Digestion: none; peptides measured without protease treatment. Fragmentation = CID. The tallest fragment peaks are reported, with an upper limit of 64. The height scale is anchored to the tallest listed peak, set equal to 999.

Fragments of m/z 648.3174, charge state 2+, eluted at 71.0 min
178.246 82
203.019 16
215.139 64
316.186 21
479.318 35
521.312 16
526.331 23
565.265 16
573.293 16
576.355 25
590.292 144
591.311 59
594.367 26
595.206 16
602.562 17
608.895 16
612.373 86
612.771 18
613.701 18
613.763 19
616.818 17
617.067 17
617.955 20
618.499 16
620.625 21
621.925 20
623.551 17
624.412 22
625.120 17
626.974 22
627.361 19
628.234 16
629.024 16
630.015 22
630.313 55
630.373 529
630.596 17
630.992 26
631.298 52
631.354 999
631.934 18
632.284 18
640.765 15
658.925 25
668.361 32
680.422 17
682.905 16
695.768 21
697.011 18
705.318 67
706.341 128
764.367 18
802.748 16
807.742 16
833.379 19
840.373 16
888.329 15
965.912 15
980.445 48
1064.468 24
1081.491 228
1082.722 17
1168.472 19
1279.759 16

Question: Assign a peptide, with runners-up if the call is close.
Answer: AQYNLDQFTPV (confident, 99%)

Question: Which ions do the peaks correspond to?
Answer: 215.14 (y2); 316.19 (y3); 590.29 (b5); 591.31 (y5); 705.32 (b6); 706.34 (y6); 833.38 (b7); 980.45 (b8); 1064.47 (b9-NH3); 1081.49 (b9)

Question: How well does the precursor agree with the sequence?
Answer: Using the theoretical m/z of 648.3170, one obtains an error of +0.7 ppm.